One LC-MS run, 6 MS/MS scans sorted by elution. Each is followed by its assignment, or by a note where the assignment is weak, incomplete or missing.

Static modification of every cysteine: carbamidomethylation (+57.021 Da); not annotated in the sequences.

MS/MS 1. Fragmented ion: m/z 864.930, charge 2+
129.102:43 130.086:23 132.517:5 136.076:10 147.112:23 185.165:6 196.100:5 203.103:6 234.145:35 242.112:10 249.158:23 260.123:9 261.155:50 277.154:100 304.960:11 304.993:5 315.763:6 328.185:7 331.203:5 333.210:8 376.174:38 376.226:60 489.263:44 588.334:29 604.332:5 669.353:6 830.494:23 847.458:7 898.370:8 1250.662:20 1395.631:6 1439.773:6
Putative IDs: {"TTGMSPEGHPTSLVVSK as its M+1 isotope": "firm"}
Formula: C73H122N20O26S
Ions assigned: 129.102 -> y1-H2O | 234.145 -> y2 | 147.112 -> y1 | 130.086 -> y1-NH3 | 830.494 -> y8 | 1250.662 -> y12 | 242.112 -> b3-H2O | 260.123 -> b3 | 333.210 -> y3 | 898.370 -> b9 | 669.353 -> y13++ | 1395.631 -> b14 | 203.103 -> b2

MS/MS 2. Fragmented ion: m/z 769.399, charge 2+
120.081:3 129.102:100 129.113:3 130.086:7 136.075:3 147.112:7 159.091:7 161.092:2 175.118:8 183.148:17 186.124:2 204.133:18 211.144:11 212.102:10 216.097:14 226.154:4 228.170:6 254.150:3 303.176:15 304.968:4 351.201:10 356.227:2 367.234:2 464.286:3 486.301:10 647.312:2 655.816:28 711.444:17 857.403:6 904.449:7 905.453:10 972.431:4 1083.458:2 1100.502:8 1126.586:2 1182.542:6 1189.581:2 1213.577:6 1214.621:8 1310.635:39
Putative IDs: {"VKPLQDQNELFGK with a sodium ion in place of a proton (+21.982 Da) (unlocalised)": "good"}
Ions assigned: 129.102 -> y1-H2O | 1310.635 -> y11 | 655.816 -> y11++ | 204.133 -> y2 | 211.144 -> b2-NH3 | 351.201 -> y3 | 1100.502 -> y9 | 130.086 -> y1-NH3 | 147.112 -> y1 | 1213.577 -> y10 | 857.403 -> y7 | 228.170 -> b2 | 972.431 -> y8 | 120.081 -> immonium F | 464.286 -> y4 | 647.312 -> y11-NH3++ | 186.124 -> y2-H2O | 1083.458 -> y9-NH3

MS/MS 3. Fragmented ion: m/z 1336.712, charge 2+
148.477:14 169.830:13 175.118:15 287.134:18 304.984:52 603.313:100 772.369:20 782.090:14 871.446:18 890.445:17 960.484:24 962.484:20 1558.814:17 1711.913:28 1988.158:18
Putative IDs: {"TANLDKEVNKGDILVVATGQPEMVK as its M+3 isotope": "tentative"}
Ions assigned: 603.313 -> y5 | 960.484 -> y9 | 871.446 -> b8 | 287.134 -> b3

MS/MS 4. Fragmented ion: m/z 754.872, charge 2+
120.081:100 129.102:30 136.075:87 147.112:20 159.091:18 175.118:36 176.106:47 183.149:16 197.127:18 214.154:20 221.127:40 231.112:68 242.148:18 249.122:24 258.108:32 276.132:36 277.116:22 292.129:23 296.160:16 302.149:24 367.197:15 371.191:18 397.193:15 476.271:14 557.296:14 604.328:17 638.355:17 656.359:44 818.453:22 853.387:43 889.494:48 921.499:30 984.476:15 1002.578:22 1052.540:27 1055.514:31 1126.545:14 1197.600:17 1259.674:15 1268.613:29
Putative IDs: {"KAEEVVPPAMYQF": "good"}
Formula: C70H105N15O20S | Specificity: one end was not made by the enzyme
Ions assigned: 120.081 -> immonium F | 136.075 -> immonium Y | 656.359 -> b6 | 853.387 -> y7 | 276.132 -> y2-H2O | 921.499 -> b9 | 1052.540 -> b10 | 277.116 -> y2-NH3 | 1197.600 -> b11-H2O | 557.296 -> b5

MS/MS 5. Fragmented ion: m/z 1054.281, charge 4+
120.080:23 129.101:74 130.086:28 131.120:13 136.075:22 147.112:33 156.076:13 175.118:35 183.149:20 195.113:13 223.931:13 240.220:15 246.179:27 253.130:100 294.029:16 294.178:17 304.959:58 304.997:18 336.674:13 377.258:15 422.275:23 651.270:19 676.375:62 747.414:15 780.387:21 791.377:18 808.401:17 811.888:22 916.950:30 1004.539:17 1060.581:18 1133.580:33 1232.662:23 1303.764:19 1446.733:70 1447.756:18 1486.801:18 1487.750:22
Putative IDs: {"KPPVPLDWAEVQSQGEANADQQNEPQLGLKDQQVLDVK as its M+2 isotope": "tentative"}
Ions assigned: 129.101 -> y1-H2O | 1133.580 -> b10 | 147.112 -> y1 | 916.950 -> b17++ | 130.086 -> y1-NH3 | 246.179 -> y2 | 422.275 -> b4 | 1232.662 -> b11 | 1447.756 -> b13 | 1004.539 -> b9 | 808.401 -> b15-NH3++ | 294.178 -> internal PPV

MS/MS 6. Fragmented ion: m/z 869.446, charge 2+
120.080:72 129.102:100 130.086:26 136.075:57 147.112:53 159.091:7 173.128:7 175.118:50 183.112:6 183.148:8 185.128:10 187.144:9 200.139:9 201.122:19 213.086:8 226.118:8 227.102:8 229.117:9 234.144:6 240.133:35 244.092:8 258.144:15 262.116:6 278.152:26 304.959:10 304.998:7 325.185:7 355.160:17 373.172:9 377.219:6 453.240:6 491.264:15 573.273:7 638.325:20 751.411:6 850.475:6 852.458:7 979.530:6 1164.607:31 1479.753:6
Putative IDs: {"EKDSLGQEVLFNVMK as its M+1 isotope": "firm"}
Formula: C76H125N19O25S
Ions assigned: 129.102 -> y1-H2O | 120.080 -> immonium F | 147.112 -> y1 | 240.133 -> b2-H2O | 1164.607 -> y10 | 278.152 -> y2 | 130.086 -> y1-NH3 | 638.325 -> y5 | 201.122 -> internal SL | 355.160 -> b3-H2O | 258.144 -> b2 | 491.264 -> y4 | 229.117 -> internal EV | 373.172 -> b3 | 173.128 -> internal SL-CO | 183.112 -> internal SL-H2O | 751.411 -> y6 | 850.475 -> y7 | 979.530 -> y8 | 1479.753 -> y13 | 262.116 -> internal FN | 377.219 -> y3

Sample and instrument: Material from Mus musculus was analysed. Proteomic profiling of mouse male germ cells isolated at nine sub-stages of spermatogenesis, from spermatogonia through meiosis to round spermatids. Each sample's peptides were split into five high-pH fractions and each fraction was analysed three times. Conditions of this sample: material: male germ cells; fraction: fraction 2. Proteolysis was carried out with trypsin. Which instrument and fragmentation? Q Exactive HF and HCD.